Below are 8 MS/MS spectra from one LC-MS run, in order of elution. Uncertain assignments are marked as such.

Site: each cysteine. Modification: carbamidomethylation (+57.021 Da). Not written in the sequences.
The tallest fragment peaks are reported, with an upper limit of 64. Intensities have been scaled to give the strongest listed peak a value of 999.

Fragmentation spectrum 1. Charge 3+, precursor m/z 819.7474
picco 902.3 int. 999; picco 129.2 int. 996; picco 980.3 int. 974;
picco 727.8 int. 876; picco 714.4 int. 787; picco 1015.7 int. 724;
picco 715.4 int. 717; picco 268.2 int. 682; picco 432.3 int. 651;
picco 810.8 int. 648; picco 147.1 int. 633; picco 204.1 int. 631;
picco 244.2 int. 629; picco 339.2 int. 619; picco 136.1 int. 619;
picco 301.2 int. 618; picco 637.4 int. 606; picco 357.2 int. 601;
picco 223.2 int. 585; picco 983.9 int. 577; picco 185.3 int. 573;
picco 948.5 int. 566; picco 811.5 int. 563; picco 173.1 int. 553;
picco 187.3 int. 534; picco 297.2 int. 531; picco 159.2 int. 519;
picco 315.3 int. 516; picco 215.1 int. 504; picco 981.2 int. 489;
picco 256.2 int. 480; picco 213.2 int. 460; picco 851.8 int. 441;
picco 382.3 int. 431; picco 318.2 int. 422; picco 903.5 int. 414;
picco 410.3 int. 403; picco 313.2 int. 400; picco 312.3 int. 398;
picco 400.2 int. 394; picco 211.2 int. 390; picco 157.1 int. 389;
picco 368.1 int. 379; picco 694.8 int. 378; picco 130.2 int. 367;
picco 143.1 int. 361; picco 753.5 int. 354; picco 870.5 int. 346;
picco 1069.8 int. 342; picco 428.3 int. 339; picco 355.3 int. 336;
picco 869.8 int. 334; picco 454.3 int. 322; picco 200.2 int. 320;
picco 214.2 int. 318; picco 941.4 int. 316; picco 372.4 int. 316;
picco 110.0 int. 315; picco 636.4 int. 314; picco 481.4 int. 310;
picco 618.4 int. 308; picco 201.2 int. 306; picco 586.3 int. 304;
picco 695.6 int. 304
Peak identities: y1 = 147.1, y2 = 204.1, y3 = 318.2, y4 = 432.3, y7 = 811.5, y17(2+) = 902.3, y19(2+) = 980.3, y20(2+) = 1015.7, b2 = 143.1, b3 = 256.2, b4 = 357.2, b5 = 428.3, b14(2+) = 586.3, immonium Y = 136.1
Leading candidate: AALTAAGVTGTASVVK(me)M(ox)SYTDNNGK (70%); else AALTAAGVTGTASVVKM(ox)SYTD(me)NNGK (10%)
The site of the modification is ambiguous.

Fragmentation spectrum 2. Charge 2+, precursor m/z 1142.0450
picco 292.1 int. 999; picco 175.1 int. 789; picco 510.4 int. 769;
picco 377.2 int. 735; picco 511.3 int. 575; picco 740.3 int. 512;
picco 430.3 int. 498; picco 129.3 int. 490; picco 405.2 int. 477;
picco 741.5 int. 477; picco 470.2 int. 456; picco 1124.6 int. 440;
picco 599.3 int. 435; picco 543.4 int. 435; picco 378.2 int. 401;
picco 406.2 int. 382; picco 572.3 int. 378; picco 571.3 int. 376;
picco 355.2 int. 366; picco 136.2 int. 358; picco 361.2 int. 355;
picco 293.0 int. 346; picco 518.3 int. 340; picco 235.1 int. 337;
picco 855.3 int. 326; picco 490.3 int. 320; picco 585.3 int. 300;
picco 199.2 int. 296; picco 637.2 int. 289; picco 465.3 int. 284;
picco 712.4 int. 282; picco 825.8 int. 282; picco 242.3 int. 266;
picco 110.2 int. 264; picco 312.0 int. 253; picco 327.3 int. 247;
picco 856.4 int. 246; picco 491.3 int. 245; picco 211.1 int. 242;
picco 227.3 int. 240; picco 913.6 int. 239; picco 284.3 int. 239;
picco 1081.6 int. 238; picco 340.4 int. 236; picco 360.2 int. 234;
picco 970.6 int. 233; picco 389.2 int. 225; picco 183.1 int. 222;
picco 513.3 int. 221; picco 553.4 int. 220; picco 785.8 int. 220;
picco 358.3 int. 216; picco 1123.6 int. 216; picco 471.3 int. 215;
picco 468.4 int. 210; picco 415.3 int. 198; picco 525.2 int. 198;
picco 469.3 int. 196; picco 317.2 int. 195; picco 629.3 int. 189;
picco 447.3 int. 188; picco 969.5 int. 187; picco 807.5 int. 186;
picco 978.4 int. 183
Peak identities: y1 = 175.1, y2 = 312.0, y4 = 510.4, y6 = 740.3, y7 = 855.3, y9 = 1081.6, b2 = 235.1, b3 = 292.1, b4 = 405.2, b5 = 518.3, a4 = 377.2, a5 = 490.3, immonium H = 110.2
Leading candidate: YAGLIFDM(ox)DGTLLDTEPTHR via the M+2 peak (95%)
PTMs: oxidation on M8
Monoisotopic mass: 2280.0732 Da
Cleavages seen: 10 of 19

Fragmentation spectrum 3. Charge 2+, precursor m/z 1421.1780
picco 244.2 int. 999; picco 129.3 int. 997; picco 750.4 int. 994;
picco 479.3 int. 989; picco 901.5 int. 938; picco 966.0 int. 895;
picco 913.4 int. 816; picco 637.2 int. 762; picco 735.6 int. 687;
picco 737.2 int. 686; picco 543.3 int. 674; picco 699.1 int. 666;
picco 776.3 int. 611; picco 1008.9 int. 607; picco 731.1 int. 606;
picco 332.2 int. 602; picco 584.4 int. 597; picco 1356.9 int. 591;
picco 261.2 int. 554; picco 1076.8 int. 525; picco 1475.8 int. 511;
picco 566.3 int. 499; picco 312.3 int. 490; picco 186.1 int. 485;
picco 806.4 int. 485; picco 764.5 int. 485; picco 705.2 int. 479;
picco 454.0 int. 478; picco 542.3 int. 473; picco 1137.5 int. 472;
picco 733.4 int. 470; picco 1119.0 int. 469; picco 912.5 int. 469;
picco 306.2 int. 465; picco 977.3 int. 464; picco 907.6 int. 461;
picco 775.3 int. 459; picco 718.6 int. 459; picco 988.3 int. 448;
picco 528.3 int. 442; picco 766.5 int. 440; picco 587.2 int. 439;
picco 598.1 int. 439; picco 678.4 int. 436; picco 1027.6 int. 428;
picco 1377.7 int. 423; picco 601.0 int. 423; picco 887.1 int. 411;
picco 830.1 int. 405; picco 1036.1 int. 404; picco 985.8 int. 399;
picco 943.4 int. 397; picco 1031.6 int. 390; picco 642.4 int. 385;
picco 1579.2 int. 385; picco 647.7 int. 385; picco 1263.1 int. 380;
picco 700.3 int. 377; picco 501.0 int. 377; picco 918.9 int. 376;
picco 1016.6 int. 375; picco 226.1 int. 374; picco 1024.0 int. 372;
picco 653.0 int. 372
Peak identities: y2 = 261.2, y3 = 332.2, y4 = 479.3, y5 = 566.3, y6 = 637.2, y7 = 750.4, y8 = 913.4, y9 = 1076.8, b6 = 584.4, b9 = 901.5
Leading candidate: DSGKPVFAVGENYSQGQYYLASFANK via the M+1 peak (85%)
PTMs: none
Monoisotopic mass: 2839.3453 Da
Cleavages seen: 10 of 25

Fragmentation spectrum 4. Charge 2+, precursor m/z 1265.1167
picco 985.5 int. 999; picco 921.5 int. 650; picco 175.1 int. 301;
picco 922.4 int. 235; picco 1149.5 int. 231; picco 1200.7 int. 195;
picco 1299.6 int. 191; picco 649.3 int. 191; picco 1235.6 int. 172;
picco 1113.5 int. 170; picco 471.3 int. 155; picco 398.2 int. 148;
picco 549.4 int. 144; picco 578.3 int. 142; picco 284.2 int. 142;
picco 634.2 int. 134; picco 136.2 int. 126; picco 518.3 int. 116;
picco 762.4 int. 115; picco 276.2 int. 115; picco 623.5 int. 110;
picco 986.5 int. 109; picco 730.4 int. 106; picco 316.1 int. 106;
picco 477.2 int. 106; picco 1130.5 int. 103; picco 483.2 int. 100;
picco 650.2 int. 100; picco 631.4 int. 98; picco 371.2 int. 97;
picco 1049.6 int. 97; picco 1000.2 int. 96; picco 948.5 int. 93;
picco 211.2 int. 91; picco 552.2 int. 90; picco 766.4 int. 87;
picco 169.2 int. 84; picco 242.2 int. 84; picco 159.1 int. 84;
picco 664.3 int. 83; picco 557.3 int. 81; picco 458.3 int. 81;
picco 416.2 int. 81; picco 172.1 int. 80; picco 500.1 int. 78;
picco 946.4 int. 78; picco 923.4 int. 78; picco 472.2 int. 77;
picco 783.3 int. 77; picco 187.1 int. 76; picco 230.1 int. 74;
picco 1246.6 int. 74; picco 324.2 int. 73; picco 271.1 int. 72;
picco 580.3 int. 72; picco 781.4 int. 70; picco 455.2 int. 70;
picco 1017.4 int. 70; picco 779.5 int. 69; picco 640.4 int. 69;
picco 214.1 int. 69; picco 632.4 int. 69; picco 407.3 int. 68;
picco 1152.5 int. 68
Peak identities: y1 = 175.1, y4 = 416.2, y9 = 985.5, y10 = 1113.5, y11 = 1299.6, b5 = 500.1, b8 = 783.3, b9 = 946.4, b10 = 1017.4, b11 = 1130.5, y2-H2O = 214.1, y4-H2O = 398.2, b5-NH3 = 483.2, b6-NH3 = 580.3, b8-NH3 = 766.4, b10-NH3 = 1000.2, a7 = 640.4, immonium Y = 136.2, immonium W = 159.1, y9+i = 986.5
Leading candidate: VGDNNPADYALVWQPPVEM(ox)LAGR via the M+1 peak (90%)
PTMs: oxidation on M19
Monoisotopic mass: 2527.2166 Da
Cleavages seen: 10 of 22

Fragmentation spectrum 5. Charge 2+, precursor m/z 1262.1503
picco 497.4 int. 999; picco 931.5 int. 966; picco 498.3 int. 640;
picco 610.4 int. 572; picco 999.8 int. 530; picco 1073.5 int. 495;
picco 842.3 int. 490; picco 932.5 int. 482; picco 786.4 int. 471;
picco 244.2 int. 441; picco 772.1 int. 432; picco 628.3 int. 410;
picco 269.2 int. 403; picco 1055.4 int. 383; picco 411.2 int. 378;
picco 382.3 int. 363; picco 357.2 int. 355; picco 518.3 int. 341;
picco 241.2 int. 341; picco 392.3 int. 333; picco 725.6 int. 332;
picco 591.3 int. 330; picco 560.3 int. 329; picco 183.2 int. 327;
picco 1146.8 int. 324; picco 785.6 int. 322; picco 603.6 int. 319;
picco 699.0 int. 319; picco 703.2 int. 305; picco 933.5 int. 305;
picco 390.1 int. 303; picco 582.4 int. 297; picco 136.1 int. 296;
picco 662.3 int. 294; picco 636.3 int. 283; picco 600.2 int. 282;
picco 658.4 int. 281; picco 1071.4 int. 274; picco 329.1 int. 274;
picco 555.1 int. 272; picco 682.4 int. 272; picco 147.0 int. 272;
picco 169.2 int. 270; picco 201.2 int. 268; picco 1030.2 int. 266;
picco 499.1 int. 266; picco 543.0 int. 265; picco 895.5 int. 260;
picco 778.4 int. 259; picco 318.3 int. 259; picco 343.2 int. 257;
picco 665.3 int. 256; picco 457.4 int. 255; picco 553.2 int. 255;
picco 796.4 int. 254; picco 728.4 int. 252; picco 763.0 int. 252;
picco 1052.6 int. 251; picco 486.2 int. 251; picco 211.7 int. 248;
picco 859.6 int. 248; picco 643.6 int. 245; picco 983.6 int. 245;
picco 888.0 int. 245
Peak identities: y1 = 147.0, y2 = 244.2, y3 = 357.2, y6 = 658.4, y8 = 859.6, y10 = 1073.5, y13(2+) = 699.0, y15(2+) = 763.0, b2 = 269.2, b3 = 382.3, b4 = 497.4, b5 = 610.4, b10-H2O = 1052.6, a2 = 241.2, a5 = 582.4
Leading candidate: (ac)-LLLDICGGDAGPIIDVSNEATLPK (90%)
PTMs: acetylation on the N-terminus
Monoisotopic mass: 2522.2938 Da
Mass error: -3.1 ppm
Cleavages seen: 12 of 23

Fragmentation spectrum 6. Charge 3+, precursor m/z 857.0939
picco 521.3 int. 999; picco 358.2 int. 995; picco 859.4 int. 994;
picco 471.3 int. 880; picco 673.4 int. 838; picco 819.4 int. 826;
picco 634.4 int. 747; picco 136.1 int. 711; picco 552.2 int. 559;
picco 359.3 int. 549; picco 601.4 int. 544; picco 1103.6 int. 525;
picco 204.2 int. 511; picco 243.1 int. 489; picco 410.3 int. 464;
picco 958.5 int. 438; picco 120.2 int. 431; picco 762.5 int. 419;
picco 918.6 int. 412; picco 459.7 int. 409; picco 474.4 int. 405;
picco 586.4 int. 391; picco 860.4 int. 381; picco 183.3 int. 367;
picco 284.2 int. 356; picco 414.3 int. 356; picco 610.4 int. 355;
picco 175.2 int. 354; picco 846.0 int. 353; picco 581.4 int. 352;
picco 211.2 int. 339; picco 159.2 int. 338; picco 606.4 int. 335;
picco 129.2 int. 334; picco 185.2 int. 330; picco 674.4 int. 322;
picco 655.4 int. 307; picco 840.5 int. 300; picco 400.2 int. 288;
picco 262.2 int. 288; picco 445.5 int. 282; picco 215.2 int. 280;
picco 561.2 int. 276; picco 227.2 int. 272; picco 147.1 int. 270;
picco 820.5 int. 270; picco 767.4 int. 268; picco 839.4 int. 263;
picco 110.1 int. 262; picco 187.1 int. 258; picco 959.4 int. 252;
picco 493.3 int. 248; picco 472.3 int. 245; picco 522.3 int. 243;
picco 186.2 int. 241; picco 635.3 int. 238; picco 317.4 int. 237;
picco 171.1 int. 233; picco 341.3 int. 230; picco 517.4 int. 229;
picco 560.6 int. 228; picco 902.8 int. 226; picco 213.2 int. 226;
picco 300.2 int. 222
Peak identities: y1 = 147.1, y2 = 204.2, y3 = 317.4, y4 = 414.3, y5 = 471.3, y6 = 586.4, y7 = 673.4, y8 = 859.4, y9 = 958.5, y2-NH3 = 187.1, y3-NH3 = 300.2, a1 or y1-H2O = 129.2, immonium Y = 136.1, immonium W = 159.2, y5+i = 472.3, y7+i = 674.4, y8+i = 860.4, y9+i = 959.4
Leading candidate: (carb)-LAMYIQGVDSVYDLVWSDGPLGK (75%)

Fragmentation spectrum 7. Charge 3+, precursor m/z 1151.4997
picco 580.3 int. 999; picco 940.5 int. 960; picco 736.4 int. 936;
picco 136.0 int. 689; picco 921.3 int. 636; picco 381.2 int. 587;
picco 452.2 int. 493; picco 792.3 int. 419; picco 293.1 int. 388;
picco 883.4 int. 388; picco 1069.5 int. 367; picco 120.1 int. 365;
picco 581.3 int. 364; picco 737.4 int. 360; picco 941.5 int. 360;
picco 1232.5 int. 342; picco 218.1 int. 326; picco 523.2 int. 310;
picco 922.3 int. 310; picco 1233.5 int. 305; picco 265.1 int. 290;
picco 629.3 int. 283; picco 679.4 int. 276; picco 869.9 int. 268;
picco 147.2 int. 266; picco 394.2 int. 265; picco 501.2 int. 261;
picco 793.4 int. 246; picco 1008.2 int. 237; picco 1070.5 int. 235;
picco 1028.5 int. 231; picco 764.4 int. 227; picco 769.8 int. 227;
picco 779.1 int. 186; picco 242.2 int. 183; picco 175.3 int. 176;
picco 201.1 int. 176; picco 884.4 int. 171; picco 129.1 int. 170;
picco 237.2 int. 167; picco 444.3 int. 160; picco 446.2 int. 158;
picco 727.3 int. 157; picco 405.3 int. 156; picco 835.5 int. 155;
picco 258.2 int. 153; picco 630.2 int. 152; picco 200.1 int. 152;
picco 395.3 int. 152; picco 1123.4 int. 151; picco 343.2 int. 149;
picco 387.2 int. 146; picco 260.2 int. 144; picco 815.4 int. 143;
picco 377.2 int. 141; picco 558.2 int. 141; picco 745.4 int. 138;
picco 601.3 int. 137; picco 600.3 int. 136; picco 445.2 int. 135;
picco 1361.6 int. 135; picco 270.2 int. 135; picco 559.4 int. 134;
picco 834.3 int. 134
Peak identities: y1 = 147.2, y2 = 218.1, y3 = 381.2, y4 = 452.2, y5 = 523.2, y6 = 580.3, y7 = 679.4, y8 = 736.4, y9 = 883.4, y10 = 940.5, y11 = 1069.5, y12 = 1232.5, y13 = 1361.6, b4 = 501.2, b5 = 558.2, b6 = 629.3, b7 = 792.3, b8 = 921.3, b10 = 1123.4, b16(2+) = 835.5, y1-H2O = 129.1, y2-H2O = 200.1, y2-NH3 = 201.1, b17-H2O(2+) = 869.9, a6 = 601.3, immonium F = 120.1, immonium Y = 136.0, y6+i = 581.3, b6+i = 630.2, y8+i = 737.4, b7+i = 793.4, y9+i = 884.4, b8+i = 922.3, y10+i = 941.5, y11+i = 1070.5, y12+i = 1233.5
Leading candidate: NDRDGAYESN(deam)GDGFGLSATYEYEGFGVGAAYAK (95%)
PTMs: deamidation on N10
Monoisotopic mass: 3451.4753 Da
Mass error: +0.6 ppm
Cleavages seen: 20 of 32

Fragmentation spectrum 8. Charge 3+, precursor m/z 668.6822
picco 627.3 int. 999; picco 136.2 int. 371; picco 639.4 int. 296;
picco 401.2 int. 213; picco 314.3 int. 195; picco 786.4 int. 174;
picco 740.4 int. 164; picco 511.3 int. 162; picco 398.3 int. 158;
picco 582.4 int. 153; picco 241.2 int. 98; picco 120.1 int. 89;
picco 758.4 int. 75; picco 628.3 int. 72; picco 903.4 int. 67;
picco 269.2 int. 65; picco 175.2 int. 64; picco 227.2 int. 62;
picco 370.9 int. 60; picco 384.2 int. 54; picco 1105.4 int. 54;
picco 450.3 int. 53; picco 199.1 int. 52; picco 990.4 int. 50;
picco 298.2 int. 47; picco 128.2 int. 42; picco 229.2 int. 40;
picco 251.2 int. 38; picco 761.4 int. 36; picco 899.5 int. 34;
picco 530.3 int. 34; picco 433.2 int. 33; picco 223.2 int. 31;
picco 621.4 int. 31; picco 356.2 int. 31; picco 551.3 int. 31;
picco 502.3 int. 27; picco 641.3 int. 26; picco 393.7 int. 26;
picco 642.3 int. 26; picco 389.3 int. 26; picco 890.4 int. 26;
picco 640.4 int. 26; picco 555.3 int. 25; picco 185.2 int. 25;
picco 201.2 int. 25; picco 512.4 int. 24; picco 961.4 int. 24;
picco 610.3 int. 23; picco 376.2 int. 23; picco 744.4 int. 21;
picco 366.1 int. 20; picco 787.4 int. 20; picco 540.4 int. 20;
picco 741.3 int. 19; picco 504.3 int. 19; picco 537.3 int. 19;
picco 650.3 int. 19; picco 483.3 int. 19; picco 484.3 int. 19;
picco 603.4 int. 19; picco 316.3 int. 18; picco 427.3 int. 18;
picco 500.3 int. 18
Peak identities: y1 = 175.2, y3 = 401.2, y3(2+) = 201.2, y4 = 530.3, y5 = 627.3, y5(2+) = 314.3, y6 = 740.4, y7 = 903.4, y8 = 990.4, y9 = 1105.4, b2 = 269.2, b3 = 398.3, b4 = 511.3, b5 = 582.4, b6 = 639.4, b7 = 786.4, b8 = 899.5, b8(2+) = 450.3, b10(2+) = 551.3, y3-NH3 = 384.2, b2-H2O = 251.2, b6-H2O = 621.4, a2 = 241.2, a7 = 758.4, immonium F = 120.1, immonium Y = 136.2, b4+i = 512.4, y5+i = 628.3, b6+i = 640.4, y6+i = 741.3, b7+i = 787.4
Leading candidate: (ac)-IIELAGFLDSYIPEPER (90%)
PTMs: acetylation on the N-terminus
Monoisotopic mass: 2003.0252 Da
Mass error: -0.2 ppm
Cleavages seen: 14 of 16

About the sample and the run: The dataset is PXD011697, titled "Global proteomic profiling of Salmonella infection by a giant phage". Material from Salmonella phage SPN3US was analysed. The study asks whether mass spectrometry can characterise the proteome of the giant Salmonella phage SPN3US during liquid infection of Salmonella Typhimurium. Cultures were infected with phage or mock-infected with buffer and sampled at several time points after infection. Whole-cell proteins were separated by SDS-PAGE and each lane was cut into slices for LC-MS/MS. Sample conditions: material: cells; medium: M9CA medium with glucose. Digestion was done with trypsin. The instrument in this experiment was Orbitrap Fusion Lumos. The fragment scans are low resolution (about ±0.5 m/z).